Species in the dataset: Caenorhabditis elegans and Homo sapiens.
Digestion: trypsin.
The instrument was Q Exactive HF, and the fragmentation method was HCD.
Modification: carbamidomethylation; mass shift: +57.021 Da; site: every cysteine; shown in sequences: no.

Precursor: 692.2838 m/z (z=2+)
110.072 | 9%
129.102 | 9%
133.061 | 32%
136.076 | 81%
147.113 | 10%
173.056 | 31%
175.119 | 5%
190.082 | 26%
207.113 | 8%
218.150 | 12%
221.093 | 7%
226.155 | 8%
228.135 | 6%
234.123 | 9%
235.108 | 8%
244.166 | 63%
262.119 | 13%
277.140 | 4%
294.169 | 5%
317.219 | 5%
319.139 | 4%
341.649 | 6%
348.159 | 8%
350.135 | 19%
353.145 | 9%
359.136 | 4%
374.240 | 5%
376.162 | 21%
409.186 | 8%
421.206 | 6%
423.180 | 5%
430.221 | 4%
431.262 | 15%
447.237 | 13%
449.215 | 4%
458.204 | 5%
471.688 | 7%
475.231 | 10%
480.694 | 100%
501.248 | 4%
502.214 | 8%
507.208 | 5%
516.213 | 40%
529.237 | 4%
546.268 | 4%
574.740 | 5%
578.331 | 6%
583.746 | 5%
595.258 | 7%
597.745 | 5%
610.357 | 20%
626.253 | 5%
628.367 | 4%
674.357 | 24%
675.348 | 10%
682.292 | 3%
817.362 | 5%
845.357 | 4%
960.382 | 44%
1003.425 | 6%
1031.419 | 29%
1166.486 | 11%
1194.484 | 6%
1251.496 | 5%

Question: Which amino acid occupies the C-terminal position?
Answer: Asparagine, N.

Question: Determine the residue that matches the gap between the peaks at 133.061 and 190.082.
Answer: The gap equals 57.021 and corresponds to glycine (G), which has a residue mass of 57.021.

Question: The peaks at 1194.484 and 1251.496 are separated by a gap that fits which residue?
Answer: The observed gap, 57.012, agrees with the residue mass of glycine (G), 57.021.

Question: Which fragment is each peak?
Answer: y1 = 133.061, y2 = 190.082, y3 = 353.145, b2 = 294.169, b5 = 595.258, b6 = 682.292, b6++ = 341.649, b7 = 845.357, b7++ = 423.180, b8 = 960.382, b8++ = 480.694, b9 = 1031.419, b9++ = 516.213, b10 = 1194.484, b10++ = 597.745, b11 = 1251.496, b11++ = 626.253, y2-NH3 = 173.056, b2-NH3 = 277.140, b8-H2O++ = 471.688, b9-H2O++ = 507.208, a7 = 817.362, a9 = 1003.425, a10 = 1166.486, internal-AY-CO = 207.113, internal-YG = 221.093, internal-AY = 235.108, internal-YDA = 350.135, imm(H) = 110.072, imm(Y) = 136.076

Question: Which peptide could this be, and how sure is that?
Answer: HRDGESYDAYGN
Est. probability: 0.99
Lower-ranked matches: -

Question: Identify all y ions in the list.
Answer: y1, y2 and y3.